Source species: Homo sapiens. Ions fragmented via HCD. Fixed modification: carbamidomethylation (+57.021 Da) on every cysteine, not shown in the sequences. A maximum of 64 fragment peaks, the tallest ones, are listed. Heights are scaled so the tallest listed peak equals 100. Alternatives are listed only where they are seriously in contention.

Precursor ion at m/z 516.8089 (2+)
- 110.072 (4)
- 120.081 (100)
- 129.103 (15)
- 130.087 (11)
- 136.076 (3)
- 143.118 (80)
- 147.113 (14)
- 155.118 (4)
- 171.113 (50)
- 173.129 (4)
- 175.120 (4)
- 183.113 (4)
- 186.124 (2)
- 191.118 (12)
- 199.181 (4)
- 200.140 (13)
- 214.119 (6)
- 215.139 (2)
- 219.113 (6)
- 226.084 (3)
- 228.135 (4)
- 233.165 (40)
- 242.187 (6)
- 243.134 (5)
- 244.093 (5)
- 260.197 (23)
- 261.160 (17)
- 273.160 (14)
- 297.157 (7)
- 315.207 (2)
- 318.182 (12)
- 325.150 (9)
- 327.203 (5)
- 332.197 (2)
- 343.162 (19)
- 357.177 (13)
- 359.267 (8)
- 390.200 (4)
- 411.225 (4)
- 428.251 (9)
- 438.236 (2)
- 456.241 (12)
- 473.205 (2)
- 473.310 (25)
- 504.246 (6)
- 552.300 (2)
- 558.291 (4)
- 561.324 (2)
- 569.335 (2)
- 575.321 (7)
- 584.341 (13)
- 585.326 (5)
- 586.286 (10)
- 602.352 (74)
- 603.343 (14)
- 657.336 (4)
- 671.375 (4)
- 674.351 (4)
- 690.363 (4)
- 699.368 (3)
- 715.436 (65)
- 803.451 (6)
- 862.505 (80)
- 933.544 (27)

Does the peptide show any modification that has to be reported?
No modification to report.

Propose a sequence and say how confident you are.
VAFLENVLK
Assignment confidence: near certain, 99%

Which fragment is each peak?
120.081 (Imm-F), 129.103 (y1-H2O), 130.087 (y1-NH3), 143.118 (a2), 147.113 (y1), 171.113 (b2), 186.124 (internal-NV-CO), 191.118 (internal-AF-CO), 214.119 (internal-NV), 215.139 (internal-LE-CO), 219.113 (internal-AF), 226.084 (internal-EN-H2O), 233.165 (internal-FL-CO), 242.187 (y2-H2O), 243.134 (internal-LE), 244.093 (internal-EN), 260.197 (y2), 261.160 (internal-FL), 318.182 (b3), 325.150 (internal-ENV-H2O), 327.203 (internal-NVL), 332.197 (internal-AFL), 343.162 (internal-ENV), 357.177 (internal-LEN), 359.267 (y3), 390.200 (internal-FLE), 473.310 (y4), 504.246 (internal-FLEN), 584.341 (y5-H2O), 585.326 (y5-NH3), 602.352 (y5), 674.351 (b6), 715.436 (y6), 862.505 (y7), 933.544 (y8)

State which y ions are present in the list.
y1, y2, y3, y4, y5, y6, y7 and y8.